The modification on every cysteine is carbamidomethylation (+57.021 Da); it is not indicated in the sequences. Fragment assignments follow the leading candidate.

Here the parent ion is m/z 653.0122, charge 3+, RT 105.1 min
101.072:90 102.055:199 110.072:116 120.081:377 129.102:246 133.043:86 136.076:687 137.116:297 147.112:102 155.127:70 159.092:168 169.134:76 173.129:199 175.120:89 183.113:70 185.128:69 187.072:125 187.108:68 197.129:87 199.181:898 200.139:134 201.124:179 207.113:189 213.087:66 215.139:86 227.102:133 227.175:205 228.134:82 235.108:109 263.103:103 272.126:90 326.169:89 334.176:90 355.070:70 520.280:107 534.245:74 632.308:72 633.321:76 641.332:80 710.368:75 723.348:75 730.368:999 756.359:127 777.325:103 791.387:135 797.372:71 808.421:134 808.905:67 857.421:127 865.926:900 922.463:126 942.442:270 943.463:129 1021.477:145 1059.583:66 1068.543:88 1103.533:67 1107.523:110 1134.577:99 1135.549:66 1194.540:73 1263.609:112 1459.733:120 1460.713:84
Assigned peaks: 534.245 -> y4; 791.387 -> y6 +KE; 1021.477 -> y8 +TE; 1134.577 -> y9 +I; 1263.609 -> y10 +E; 632.308 -> y10(2+); 1459.733 -> y12 +PV; 730.368 -> y12(2+); 808.421 -> y14(2+) +GV; 865.926 -> y15(2+) +D; 922.463 -> y16(2+) +I; 227.175 -> b2 +II; 857.421 -> y15-NH3(2+); 199.181 -> a2; 272.126 -> DGV internal; 326.169 -> PVE internal; 102.055 -> Imm-E
Possible sequences: {"IIDGVPVEITEKETREE": "99%"}
PTMs: none
Molecular formula: C84H141N21O32
Theoretical neutral mass: 1956.0052 Da
Intensity explained: 43%
From protein: Periostin (POSTN, Q15063)
Neutral mass: 1956.015 Da
Order not shown by the fragments: G4-V5, P6-V7, T10-E11, K12-E13, T14-E17

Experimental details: Species of origin: Homo sapiens. The sample: material: FFPE prostate tissue; extract: whole cell protein extract; method: super-SILAC spike-in, SAX fractionation, Q Exactive. MS2 fragmentation method: HCD.